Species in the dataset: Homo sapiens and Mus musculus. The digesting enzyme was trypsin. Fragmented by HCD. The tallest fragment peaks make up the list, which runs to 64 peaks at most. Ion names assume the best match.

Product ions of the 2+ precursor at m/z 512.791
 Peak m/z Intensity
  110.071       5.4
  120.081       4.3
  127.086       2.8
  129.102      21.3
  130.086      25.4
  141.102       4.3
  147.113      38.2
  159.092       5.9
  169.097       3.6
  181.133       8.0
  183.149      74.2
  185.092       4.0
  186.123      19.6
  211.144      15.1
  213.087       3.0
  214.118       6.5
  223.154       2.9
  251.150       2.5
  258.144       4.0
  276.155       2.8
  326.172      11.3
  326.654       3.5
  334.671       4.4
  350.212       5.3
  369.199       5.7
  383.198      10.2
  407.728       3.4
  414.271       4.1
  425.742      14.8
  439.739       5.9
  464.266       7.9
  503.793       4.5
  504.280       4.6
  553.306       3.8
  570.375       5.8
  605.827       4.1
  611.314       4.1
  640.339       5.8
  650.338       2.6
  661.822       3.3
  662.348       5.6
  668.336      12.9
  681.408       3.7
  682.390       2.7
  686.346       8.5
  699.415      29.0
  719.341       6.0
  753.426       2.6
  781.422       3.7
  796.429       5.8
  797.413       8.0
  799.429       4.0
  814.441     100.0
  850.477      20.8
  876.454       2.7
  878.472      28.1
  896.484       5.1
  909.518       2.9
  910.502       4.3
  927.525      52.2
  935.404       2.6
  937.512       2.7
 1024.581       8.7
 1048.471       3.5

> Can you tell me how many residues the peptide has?
Number of residues: 9.

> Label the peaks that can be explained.
147.113 y1 +K, 414.271 y4 +GPI, 570.375 y5 +R, 699.415 y6 +E, 350.212 y6^2+, 814.441 y7 +D, 407.728 y7^2+, 927.525 y8 +I, 464.266 y8^2+, 211.144 b2 +PI, 326.172 b3 +D, 611.314 b5 +ER, 668.336 b6 +G, 334.671 b6^2+, 383.198 b7^2+ +P, 878.472 b8 +I, 439.739 b8^2+, 129.102 y1-H2O, 130.086 y1-NH3, 681.408 y6-H2O, 682.390 y6-NH3, 796.429 y7-H2O, 797.413 y7-NH3, 909.518 y8-H2O, 910.502 y8-NH3, 183.149 a2, 640.339 a6, 850.477 a8, 504.280 precursor-NH3^2+, 1024.581 precursor

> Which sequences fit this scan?
- PIDERGPIK	very strong